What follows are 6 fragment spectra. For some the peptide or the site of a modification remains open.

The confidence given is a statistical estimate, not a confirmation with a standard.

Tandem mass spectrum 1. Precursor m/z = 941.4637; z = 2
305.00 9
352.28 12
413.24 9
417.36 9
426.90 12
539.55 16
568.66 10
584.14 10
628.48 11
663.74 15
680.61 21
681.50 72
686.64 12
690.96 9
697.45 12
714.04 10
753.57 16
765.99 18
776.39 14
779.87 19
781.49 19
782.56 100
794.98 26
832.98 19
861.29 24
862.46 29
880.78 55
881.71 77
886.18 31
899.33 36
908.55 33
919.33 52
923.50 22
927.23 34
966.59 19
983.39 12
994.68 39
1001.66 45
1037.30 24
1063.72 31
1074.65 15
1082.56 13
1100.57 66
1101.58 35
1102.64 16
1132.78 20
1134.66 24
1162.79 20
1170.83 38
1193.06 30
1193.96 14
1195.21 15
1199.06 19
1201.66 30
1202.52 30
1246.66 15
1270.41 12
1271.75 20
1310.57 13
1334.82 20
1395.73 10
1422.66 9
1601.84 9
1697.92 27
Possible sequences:
- ADEEEWQIVTPQTGLR[Label:13C(6)15N(4)] (90%)
Precursor neutral mass: 1880.913 Da
Stretches of unproven order: A1-Q7, P11-L15
Fragment ions:
305.00 9 unknown
352.28 12 unknown
413.24 9 unknown
417.36 9 a4
426.90 12 unknown
539.55 16 unknown
568.66 10 unknown
584.14 10 unknown
628.48 11 unknown
663.74 15 unknown
680.61 21 unknown
681.50 72 y6
686.64 12 unknown
690.96 9 unknown
697.45 12 unknown
714.04 10 unknown
753.57 16 unknown
765.99 18 unknown
776.39 14 unknown
779.87 19 unknown
781.49 19 unknown
782.56 100 y7
794.98 26 unknown
832.98 19 unknown
861.29 24 unknown
862.46 29 unknown
880.78 55 unknown
881.71 77 y8
886.18 31 unknown
899.33 36 unknown
908.55 33 unknown
919.33 52 unknown
923.50 22 unknown
927.23 34 unknown
966.59 19 unknown
983.39 12 unknown
994.68 39 y9
1001.66 45 b8
1037.30 24 unknown
1063.72 31 unknown
1074.65 15 unknown
1082.56 13 b9-H2O
1100.57 66 b9
1101.58 35 b9 13C
1102.64 16 unknown
1132.78 20 unknown
1134.66 24 unknown
1162.79 20 unknown
1170.83 38 unknown
1193.06 30 unknown
1193.96 14 unknown
1195.21 15 unknown
1199.06 19 unknown
1201.66 30 b10
1202.52 30 unknown
1246.66 15 unknown
1270.41 12 unknown
1271.75 20 unknown
1310.57 13 unknown
1334.82 20 unknown
1395.73 10 unknown
1422.66 9 unknown
1601.84 9 unknown
1697.92 27 b15

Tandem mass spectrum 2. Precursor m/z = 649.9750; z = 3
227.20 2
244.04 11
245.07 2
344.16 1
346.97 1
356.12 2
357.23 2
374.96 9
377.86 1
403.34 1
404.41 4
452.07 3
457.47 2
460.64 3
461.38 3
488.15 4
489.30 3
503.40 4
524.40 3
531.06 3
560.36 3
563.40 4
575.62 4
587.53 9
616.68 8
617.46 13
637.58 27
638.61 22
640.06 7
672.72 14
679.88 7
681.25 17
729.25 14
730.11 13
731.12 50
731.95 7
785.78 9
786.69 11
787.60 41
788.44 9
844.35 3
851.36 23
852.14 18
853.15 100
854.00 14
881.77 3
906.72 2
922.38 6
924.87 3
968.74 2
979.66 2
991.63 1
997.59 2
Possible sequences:
- DQMLVQWHEPVNDGGSK[Label:13C(6)15N(2)] (99%)
Precursor neutral mass: 1946.903 Da
Stretches of unproven order: D1-Q2, H8-K17
Fragment ions:
227.20 2 unknown
244.04 11 b2
245.07 2 unknown
344.16 1 unknown
346.97 1 unknown
356.12 2 unknown
357.23 2 unknown
374.96 9 b3
377.86 1 unknown
403.34 1 unknown
404.41 4 unknown
452.07 3 unknown
457.47 2 unknown
460.64 3 unknown
461.38 3 unknown
488.15 4 b4
489.30 3 unknown
503.40 4 unknown
524.40 3 y10(2+)
531.06 3 unknown
560.36 3 unknown
563.40 4 unknown
575.62 4 unknown
587.53 9 unknown
616.68 8 unknown
617.46 13 y11(2+)
637.58 27 unknown
638.61 22 unknown
640.06 7 unknown
672.72 14 unknown
679.88 7 unknown
681.25 17 y12(2+)
729.25 14 unknown
730.11 13 unknown
731.12 50 y13(2+)
731.95 7 unknown
785.78 9 unknown
786.69 11 unknown
787.60 41 y14(2+)
788.44 9 unknown
844.35 3 unknown
851.36 23 unknown
852.14 18 unknown
853.15 100 y15(2+)
854.00 14 unknown
881.77 3 unknown
906.72 2 unknown
922.38 6 unknown
924.87 3 unknown
968.74 2 unknown
979.66 2 unknown
991.63 1 unknown
997.59 2 unknown

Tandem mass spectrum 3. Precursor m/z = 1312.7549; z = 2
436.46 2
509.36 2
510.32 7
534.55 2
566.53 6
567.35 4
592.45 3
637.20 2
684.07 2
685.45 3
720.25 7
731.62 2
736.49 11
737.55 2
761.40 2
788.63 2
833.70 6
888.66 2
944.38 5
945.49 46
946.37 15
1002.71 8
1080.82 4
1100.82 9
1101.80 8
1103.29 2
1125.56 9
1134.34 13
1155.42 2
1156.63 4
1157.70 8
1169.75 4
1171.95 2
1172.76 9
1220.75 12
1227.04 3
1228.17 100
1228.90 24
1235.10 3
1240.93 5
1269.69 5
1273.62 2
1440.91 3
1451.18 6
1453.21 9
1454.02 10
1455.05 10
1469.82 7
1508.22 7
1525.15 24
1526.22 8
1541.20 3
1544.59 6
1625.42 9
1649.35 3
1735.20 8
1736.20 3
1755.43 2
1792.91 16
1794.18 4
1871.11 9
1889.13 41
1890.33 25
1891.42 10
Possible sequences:
- AVPPEEIPPAVAPSIPLLLPLPEEK[Label:13C(6)15N(2)] (80%)
Precursor neutral mass: 2623.495 Da
Fragment ions:
436.46 2 unknown
509.36 2 unknown
510.32 7 y4
534.55 2 unknown
566.53 6 unknown
567.35 4 unknown
592.45 3 unknown
637.20 2 unknown
684.07 2 unknown
685.45 3 unknown
720.25 7 unknown
731.62 2 unknown
736.49 11 b7
737.55 2 b7 13C
761.40 2 unknown
788.63 2 unknown
833.70 6 unknown
888.66 2 unknown
944.38 5 unknown
945.49 46 y18(2+)
946.37 15 unknown
1002.71 8 unknown
1080.82 4 unknown
1100.82 9 b11
1101.80 8 b11 13C
1103.29 2 unknown
1125.56 9 unknown
1134.34 13 unknown
1155.42 2 unknown
1156.63 4 y10
1157.70 8 unknown
1169.75 4 unknown
1171.95 2 unknown
1172.76 9 unknown
1220.75 12 unknown
1227.04 3 unknown
1228.17 100 y23(2+)
1228.90 24 unknown
1235.10 3 unknown
1240.93 5 unknown
1269.69 5 unknown
1273.62 2 unknown
1440.91 3 a15
1451.18 6 unknown
1453.21 9 unknown
1454.02 10 y13
1455.05 10 y13 13C
1469.82 7 unknown
1508.22 7 unknown
1525.15 24 y14
1526.22 8 y14 13C
1541.20 3 unknown
1544.59 6 unknown
1625.42 9 unknown
1649.35 3 unknown
1735.20 8 unknown
1736.20 3 unknown
1755.43 2 unknown
1792.91 16 unknown
1794.18 4 unknown
1871.11 9 y18-H2O
1889.13 41 y18
1890.33 25 y18 13C
1891.42 10 unknown

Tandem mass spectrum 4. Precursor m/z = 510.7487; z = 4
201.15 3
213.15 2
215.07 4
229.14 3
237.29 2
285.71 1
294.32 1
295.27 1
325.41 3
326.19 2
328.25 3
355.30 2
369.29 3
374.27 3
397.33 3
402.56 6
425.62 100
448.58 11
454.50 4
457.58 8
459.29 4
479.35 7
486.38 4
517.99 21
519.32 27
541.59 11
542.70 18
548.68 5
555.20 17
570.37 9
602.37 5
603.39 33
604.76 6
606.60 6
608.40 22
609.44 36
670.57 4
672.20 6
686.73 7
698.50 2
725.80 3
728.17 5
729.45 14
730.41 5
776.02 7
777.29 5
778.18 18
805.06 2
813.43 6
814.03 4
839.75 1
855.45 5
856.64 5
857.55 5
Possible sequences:
- VDISAPDMDVHGPDWHLK[Label:13C(6)15N(2)] (99%)
Precursor neutral mass: 2038.966 Da
Stretches of unproven order: V1-D2, D9-K18
Fragment ions:
201.15 3 unknown
213.15 2 unknown
215.07 4 b2
229.14 3 unknown
237.29 2 unknown
285.71 1 unknown
294.32 1 unknown
295.27 1 unknown
325.41 3 unknown
326.19 2 unknown
328.25 3 b3
355.30 2 unknown
369.29 3 unknown
374.27 3 unknown
397.33 3 unknown
402.56 6 unknown
425.62 100 unknown
448.58 11 y11(3+)
454.50 4 unknown
457.58 8 unknown
459.29 4 unknown
479.35 7 unknown
486.38 4 b5
517.99 21 unknown
519.32 27 y13(3+)
541.59 11 unknown
542.70 18 y14(3+)
548.68 5 unknown
555.20 17 a6
570.37 9 unknown
602.37 5 unknown
603.39 33 y16-H2O(3+)
604.76 6 unknown
606.60 6 y10(2+)
608.40 22 unknown
609.44 36 y16(3+)
670.57 4 unknown
672.20 6 unknown
686.73 7 unknown
698.50 2 unknown
725.80 3 unknown
728.17 5 unknown
729.45 14 y12(2+)
730.41 5 unknown
776.02 7 unknown
777.29 5 unknown
778.18 18 y13(2+)
805.06 2 unknown
813.43 6 y14(2+)
814.03 4 unknown
839.75 1 unknown
855.45 5 unknown
856.64 5 unknown
857.55 5 unknown

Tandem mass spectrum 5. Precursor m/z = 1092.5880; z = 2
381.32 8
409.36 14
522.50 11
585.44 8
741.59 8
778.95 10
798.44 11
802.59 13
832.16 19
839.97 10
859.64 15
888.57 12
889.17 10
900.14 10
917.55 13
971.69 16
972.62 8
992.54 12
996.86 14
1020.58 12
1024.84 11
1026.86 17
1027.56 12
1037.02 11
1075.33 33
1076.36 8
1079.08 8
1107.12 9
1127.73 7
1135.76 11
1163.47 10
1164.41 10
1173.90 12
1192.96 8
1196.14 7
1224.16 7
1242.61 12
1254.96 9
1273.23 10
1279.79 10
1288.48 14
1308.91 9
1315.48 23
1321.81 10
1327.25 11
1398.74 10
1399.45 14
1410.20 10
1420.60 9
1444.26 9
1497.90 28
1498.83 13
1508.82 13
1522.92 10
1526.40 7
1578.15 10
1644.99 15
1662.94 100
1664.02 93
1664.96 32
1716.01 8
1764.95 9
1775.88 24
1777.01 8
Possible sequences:
- IPVVLPEDEGIYTAFASNIK[Label:13C(6)15N(2)] (90%)
Precursor neutral mass: 2183.161 Da
Stretches of unproven order: I1-V4, P6-D8, I11-Y12, T13-A14, S17-K20
Fragment ions:
381.32 8 a4
409.36 14 b4
522.50 11 b5
585.44 8 unknown
741.59 8 y7-NH3
778.95 10 unknown
798.44 11 unknown
802.59 13 unknown
832.16 19 y15(2+)
839.97 10 unknown
859.64 15 y8
888.57 12 y16(2+)
889.17 10 unknown
900.14 10 unknown
917.55 13 unknown
971.69 16 unknown
972.62 8 unknown
992.54 12 b9
996.86 14 unknown
1020.58 12 unknown
1024.84 11 unknown
1026.86 17 unknown
1027.56 12 unknown
1037.02 11 unknown
1075.33 33 unknown
1076.36 8 unknown
1079.08 8 unknown
1107.12 9 unknown
1127.73 7 unknown
1135.76 11 y10
1163.47 10 unknown
1164.41 10 unknown
1173.90 12 unknown
1192.96 8 unknown
1196.14 7 unknown
1224.16 7 unknown
1242.61 12 unknown
1254.96 9 unknown
1273.23 10 unknown
1279.79 10 unknown
1288.48 14 unknown
1308.91 9 unknown
1315.48 23 unknown
1321.81 10 y12
1327.25 11 unknown
1398.74 10 unknown
1399.45 14 unknown
1410.20 10 unknown
1420.60 9 unknown
1444.26 9 unknown
1497.90 28 b14
1498.83 13 b14 13C
1508.82 13 unknown
1522.92 10 unknown
1526.40 7 unknown
1578.15 10 unknown
1644.99 15 b15
1662.94 100 y15
1664.02 93 y15 13C
1664.96 32 unknown
1716.01 8 b16
1764.95 9 unknown
1775.88 24 y16
1777.01 8 y16 13C

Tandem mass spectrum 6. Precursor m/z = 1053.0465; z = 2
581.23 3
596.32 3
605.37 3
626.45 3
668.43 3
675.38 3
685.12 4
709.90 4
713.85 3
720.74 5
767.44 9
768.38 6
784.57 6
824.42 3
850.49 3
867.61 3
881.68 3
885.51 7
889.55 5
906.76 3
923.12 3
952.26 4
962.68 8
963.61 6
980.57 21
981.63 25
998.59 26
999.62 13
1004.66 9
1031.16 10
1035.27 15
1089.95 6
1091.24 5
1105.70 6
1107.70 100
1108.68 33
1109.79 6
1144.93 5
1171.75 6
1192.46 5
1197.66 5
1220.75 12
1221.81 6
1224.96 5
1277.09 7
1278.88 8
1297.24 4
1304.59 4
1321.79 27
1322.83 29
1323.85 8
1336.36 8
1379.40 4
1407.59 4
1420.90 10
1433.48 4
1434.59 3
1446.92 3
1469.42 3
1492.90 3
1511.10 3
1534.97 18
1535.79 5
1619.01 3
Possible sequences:
- GEGLDVNVTLPEGDISISGPK[Label:13C(6)15N(2)] (90%)
Precursor neutral mass: 2104.078 Da
Stretches of unproven order: G1-V6, P11-E12, D14-I15, S16-K21
Fragment ions:
581.23 3 unknown
596.32 3 y6
605.37 3 unknown
626.45 3 unknown
668.43 3 b7-NH3
675.38 3 unknown
685.12 4 unknown
709.90 4 unknown
713.85 3 unknown
720.74 5 unknown
767.44 9 b8-NH3
768.38 6 b8-NH3 13C
784.57 6 b8
824.42 3 y8
850.49 3 unknown
867.61 3 b9-H2O
881.68 3 y9
885.51 7 b9
889.55 5 unknown
906.76 3 unknown
923.12 3 unknown
952.26 4 unknown
962.68 8 unknown
963.61 6 unknown
980.57 21 b10-H2O
981.63 25 b10-NH3
998.59 26 b10
999.62 13 b10 13C
1004.66 9 unknown
1031.16 10 unknown
1035.27 15 unknown
1089.95 6 unknown
1091.24 5 unknown
1105.70 6 unknown
1107.70 100 y11
1108.68 33 y11 13C
1109.79 6 unknown
1144.93 5 unknown
1171.75 6 unknown
1192.46 5 unknown
1197.66 5 unknown
1220.75 12 y12
1221.81 6 y12 13C
1224.96 5 unknown
1277.09 7 unknown
1278.88 8 unknown
1297.24 4 unknown
1304.59 4 unknown
1321.79 27 y13
1322.83 29 unknown
1323.85 8 unknown
1336.36 8 unknown
1379.40 4 unknown
1407.59 4 unknown
1420.90 10 y14
1433.48 4 unknown
1434.59 3 unknown
1446.92 3 unknown
1469.42 3 unknown
1492.90 3 b15-NH3
1511.10 3 unknown
1534.97 18 y15
1535.79 5 y15 13C
1619.01 3 unknown

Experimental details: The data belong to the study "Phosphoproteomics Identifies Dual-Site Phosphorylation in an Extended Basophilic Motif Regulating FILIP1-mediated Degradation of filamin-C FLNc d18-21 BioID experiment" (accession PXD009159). Species of origin: Mus musculus. Sample details: strain: C2; material: myotubes; treatment: electrical pulse stimulation 4 h; time: differentiation day 4; extract: streptavidin pull-down of biotinylated proteins; mixed conditions: BirA* control, BirA*-FLNc d18-21 with biotin, BirA*-FLNc d18-21 without biotin. The sample was digested using trypsin. Spectrometer: LTQ Orbitrap Elite. Expect fragment mass errors of up to 0.5 m/z.